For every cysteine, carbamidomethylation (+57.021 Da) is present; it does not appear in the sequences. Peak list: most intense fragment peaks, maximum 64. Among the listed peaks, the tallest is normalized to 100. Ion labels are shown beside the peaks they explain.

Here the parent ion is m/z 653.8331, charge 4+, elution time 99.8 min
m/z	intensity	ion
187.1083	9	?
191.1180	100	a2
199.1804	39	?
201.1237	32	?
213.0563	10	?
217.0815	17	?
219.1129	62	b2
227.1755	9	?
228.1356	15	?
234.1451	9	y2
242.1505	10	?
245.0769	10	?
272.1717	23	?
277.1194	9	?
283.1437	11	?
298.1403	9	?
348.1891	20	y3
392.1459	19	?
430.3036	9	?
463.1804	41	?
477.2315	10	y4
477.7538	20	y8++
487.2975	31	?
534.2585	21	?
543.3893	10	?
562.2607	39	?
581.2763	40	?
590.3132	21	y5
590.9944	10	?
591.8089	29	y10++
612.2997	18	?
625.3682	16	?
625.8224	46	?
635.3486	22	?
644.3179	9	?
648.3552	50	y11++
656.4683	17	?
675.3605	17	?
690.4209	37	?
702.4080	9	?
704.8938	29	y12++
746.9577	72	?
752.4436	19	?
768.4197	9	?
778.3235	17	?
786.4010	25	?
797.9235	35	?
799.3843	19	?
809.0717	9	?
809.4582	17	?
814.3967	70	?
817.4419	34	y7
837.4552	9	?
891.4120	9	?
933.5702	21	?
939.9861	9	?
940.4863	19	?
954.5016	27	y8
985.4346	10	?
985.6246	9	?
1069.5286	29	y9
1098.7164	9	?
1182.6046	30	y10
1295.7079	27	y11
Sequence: AFENVTDLQWLILDHNLLENSK (prob. 0.90)
Mods: none
Monoisotopic mass: 2611.3282 Da
Intensity explained: 33%
Backbone bonds with an ion: 11 of 21
Protein match: Lumican (LUM, P51884)
Location: 85-106
Species: Homo sapiens
Observed mass: 2611.303 Da
Order not shown by the fragments: A1-F2, E3-W10, N16-L17, S21-K22

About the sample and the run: The sample was sourced from Homo sapiens. Sample details: material: lung tissue; clinical group: adjacent non-malignant lung tissue; method: nanoLC-MS/MS, Q Exactive Plus, data-dependent, label-free. Proteolytic enzyme: trypsin. How were the ions fragmented? By HCD.